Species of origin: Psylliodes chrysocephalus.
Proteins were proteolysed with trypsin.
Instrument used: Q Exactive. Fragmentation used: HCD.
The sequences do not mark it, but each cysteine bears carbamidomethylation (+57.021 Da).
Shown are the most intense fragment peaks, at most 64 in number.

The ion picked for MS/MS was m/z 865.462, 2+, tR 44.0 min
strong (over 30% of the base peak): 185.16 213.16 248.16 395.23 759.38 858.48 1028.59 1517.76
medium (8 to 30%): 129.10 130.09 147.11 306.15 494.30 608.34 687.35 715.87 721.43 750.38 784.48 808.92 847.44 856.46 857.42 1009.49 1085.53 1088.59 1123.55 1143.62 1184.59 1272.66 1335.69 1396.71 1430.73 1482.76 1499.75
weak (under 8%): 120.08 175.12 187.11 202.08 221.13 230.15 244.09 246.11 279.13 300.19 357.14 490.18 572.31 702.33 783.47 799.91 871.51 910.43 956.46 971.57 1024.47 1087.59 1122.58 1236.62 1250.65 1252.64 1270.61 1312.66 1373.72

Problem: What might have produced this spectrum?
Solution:
1. IVSGTEDGLHLNVFTK (confidence 99%)

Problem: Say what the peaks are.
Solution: 120.08 is imm(F); 129.10 is y1-H2O; 130.09 is y1-NH3; 147.11 is y1; 185.16 is a2; 187.11 is internal VS; 213.16 is b2; 230.15 is y2-H2O; 246.11 is internal SGT; 248.16 is y2; 300.19 is b3; 395.23 is y3; 494.30 is y4; 572.31 is y10^2; 608.34 is y5; 702.33 is b7; 715.87 is y13^2; 721.43 is y6; 750.38 is y14-H2O^2; 759.38 is y14^2; 799.91 is y15-H2O^2; 808.92 is y15^2; 856.46 is prec-H2O^2; 858.48 is y7; 971.57 is y8; 1009.49 is b10; 1028.59 is y9; 1122.58 is b11; 1143.62 is y10; 1236.62 is b12; 1272.66 is y11; 1335.69 is b13; 1373.72 is y12; 1430.73 is y13; 1482.76 is b14; 1499.75 is y14-H2O; 1517.76 is y14

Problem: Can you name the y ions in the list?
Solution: y1, y2, y3, y4, y5, y6, y7, y8, y9, y10, y11, y12, y13, y14 and y15.